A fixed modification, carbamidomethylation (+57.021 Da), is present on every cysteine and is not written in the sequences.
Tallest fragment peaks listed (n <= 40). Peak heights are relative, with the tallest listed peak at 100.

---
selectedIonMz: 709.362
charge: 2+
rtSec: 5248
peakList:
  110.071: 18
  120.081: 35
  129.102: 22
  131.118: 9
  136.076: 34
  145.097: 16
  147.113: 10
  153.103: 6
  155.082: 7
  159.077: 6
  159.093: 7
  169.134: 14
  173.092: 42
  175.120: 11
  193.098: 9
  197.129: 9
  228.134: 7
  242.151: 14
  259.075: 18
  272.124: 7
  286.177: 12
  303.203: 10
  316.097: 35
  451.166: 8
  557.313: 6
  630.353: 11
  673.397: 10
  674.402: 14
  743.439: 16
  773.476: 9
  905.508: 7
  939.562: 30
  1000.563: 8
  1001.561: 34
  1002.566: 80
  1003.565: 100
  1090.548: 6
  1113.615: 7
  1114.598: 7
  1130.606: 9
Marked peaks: 316.097 -> b3+; 136.076 -> immonium Y; 939.562 -> y9+; 129.102 -> y1-H2O+; 259.075 -> b2+; 743.439 -> y7+; 286.177 -> y3-NH3+; 630.353 -> y6+; 303.203 -> y3+; 147.113 -> y1+
Top hit: (pyro)-QM(ox)GYPVLNVNGVK
ID confidence: 99%
Molecular formula: C63H100N16O19S
Matched intensity: 28%
Bond coverage: 7 of 12
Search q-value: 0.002
From protein: Glutamyl aminopeptidase (ENPEP, Q07075)
Organism: Homo sapiens
Observed mass: 1416.709 Da
Order not shown by the fragments: Q1-M2, P5-V6, N8-N10, G11-V12

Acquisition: Derived from Homo sapiens. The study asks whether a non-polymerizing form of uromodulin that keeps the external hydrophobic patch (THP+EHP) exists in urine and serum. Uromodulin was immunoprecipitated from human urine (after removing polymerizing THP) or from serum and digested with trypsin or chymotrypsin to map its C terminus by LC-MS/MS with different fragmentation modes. Conditions of this sample: material: urine; method: Orbitrap Exploris 480, FAIMS 3 compensation voltages, 180 min gradient. enzyme=trypsin. Fragmentation mode: HCD.